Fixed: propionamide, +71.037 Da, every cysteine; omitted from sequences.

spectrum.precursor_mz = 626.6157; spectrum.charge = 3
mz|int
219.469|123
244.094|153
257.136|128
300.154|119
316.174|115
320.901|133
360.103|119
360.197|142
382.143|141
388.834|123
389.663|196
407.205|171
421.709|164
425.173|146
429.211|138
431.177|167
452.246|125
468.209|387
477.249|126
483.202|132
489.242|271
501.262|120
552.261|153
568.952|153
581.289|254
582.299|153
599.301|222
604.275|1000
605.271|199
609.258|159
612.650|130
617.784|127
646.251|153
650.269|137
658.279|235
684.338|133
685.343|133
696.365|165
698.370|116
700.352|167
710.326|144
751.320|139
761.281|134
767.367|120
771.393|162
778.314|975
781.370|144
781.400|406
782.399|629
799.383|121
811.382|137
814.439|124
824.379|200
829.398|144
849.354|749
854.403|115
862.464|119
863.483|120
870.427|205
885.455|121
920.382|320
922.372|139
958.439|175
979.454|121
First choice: ETPTGLTEEAACDEGQR (99%)
Modifications: only the fixed ones | Molecular formula: C74H120N22O33S | Calculated mass: 1876.8109 Da | Precursor error: +7.7 ppm | Share of listed intensity explained: 45% | From protein: Ankyrin-2 (ANK2, Q01484) | Taxon: Homo sapiens | Precursor neutral mass: 1876.825 Da | Order not fixed by the main ion series: E1-T2, P3-L6, G15-R17
Fragment ions: 300.154: a3; 360.197: y3; 389.663: y6++; 425.173: y7++; 431.177: int(TEEA); 468.209: b5-H2O; 489.242: y4; 581.289: b6-H2O; 599.301: b6; 604.275: y5; 700.352: b7; 761.281: y6-NH3; 778.314: y6; 811.382: b8-H2O; 824.379: y15++; 829.398: b8; 849.354: y7; 920.382: y8; 958.439: b9

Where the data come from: The sample was taken from Homo sapiens. Sample conditions: material: cerebral cortex; clinical group: Alzheimer disease; extract: sarkosyl-insoluble fraction. Digestion enzyme: trypsin. The experiment used timsTOF Pro as its mass spectrometer.